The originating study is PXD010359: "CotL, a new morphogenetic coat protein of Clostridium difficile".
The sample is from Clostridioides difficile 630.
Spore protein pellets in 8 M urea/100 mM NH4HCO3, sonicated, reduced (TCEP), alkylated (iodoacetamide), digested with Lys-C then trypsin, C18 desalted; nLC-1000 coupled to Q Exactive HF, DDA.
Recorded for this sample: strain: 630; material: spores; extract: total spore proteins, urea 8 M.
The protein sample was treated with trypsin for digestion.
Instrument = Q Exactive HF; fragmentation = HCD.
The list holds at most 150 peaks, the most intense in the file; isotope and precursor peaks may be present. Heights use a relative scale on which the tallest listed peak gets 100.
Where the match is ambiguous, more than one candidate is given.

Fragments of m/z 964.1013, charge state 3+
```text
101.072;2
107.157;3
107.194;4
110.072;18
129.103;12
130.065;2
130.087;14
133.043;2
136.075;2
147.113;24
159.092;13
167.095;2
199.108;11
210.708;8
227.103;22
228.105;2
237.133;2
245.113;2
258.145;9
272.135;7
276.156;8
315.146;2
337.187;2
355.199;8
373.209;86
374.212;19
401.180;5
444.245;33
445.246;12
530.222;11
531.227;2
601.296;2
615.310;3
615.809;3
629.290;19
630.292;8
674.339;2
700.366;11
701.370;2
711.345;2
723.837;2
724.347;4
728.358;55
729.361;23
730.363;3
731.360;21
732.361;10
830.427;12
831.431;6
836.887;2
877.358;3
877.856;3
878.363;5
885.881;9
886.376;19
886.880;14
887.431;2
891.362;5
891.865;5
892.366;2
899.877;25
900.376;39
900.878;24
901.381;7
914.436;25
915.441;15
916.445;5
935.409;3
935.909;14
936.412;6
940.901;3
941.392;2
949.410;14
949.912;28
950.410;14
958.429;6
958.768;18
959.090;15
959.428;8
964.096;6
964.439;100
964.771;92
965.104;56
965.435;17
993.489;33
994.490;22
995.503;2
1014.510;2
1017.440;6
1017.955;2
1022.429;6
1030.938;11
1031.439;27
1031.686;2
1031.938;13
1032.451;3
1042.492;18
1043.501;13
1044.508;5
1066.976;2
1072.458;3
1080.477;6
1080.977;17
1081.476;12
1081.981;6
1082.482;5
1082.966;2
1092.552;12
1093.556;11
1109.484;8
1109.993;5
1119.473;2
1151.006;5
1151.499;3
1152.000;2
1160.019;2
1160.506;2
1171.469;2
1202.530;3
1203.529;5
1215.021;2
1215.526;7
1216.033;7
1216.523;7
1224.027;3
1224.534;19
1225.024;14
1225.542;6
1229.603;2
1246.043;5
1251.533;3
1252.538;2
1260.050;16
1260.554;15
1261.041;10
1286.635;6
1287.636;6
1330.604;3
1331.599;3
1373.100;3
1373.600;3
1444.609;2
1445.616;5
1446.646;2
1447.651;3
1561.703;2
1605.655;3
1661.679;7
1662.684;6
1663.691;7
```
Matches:
1) RDEEVVWQC[+57.0215]QNC[+57.0215]GHVYVGTEAPEK, 0.99
Theoretical neutral mass: 2889.2810 Da
Backbone bonds with an ion: 21 of 23
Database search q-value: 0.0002
From protein: Rubrerythrin (rbr, Q18A24)
Position in protein: 137-160
Observed mass: 2889.282 Da
Order not fixed by the main ion series: R1-D2, T19-E20
Fragment matches:
147.113 y1
276.156 y2
373.209 y3
444.245 y4
674.339 y6
731.360 y7
830.427 y8
993.489 y9
1092.552 y10
1229.603 y11
615.310 y11(2+)
1286.635 y12
723.837 y13(2+)
272.135 b2
401.180 b3
530.222 b4
629.290 b5
315.146 b5(2+)
728.358 b6
914.436 b7
1042.492 b8
1202.530 b9
1330.604 b10
1444.609 b11
1661.679 b13
899.877 b14(2+)
949.410 b15(2+)
1030.938 b16(2+)
1080.477 b17(2+)
1224.027 b20(2+)
129.103 y1-H2O
130.087 y1-NH3
258.145 y2-H2O
355.199 y3-H2O
891.362 b14-NH3(2+)
940.901 b15-NH3(2+)
1022.429 b16-NH3(2+)
1151.006 b19-NH3(2+)
1215.021 b20-H2O(2+)
1215.526 b20-NH3(2+)
601.296 a5
700.366 a6
958.429 p-NH3(3+)
964.096 p(3+)
199.108 internal-PE-CO
227.103 internal-PE
237.133 internal-HV
101.072 Q immonium
110.072 H immonium
133.043 C(cam) immonium
136.075 Y immonium
159.092 W immonium
228.105 internal-PE M+1
374.212 y3 M+1
445.246 y4 M+1
531.227 b4 M+1
615.809 y11(2+) M+1
630.292 b5 M+1
701.370 a6 M+1
729.361 b6 M+1
730.363 b6 M+2
732.361 y7 M+1
831.431 y8 M+1
891.865 b14-NH3(2+) M+1
892.366 b14-NH3(2+) M+2
900.376 b14(2+) M+1
900.878 b14(2+) M+2
901.381 b14(2+) M+3
915.441 b7 M+1
916.445 b7 M+2
949.912 b15(2+) M+1
950.410 b15(2+) M+2
958.768 p-NH3(3+) M+1
994.490 y9 M+1
1031.439 b16(2+) M+1
1031.938 b16(2+) M+2
1043.501 b8 M+1
1044.508 b8 M+2
1093.556 y10 M+1
1151.499 b19-NH3(2+) M+1
1152.000 b19-NH3(2+) M+2
1216.033 b20-NH3(2+) M+1
1287.636 y12 M+1
1331.599 b10 M+1
1662.684 b13 M+1
1663.691 b13 M+2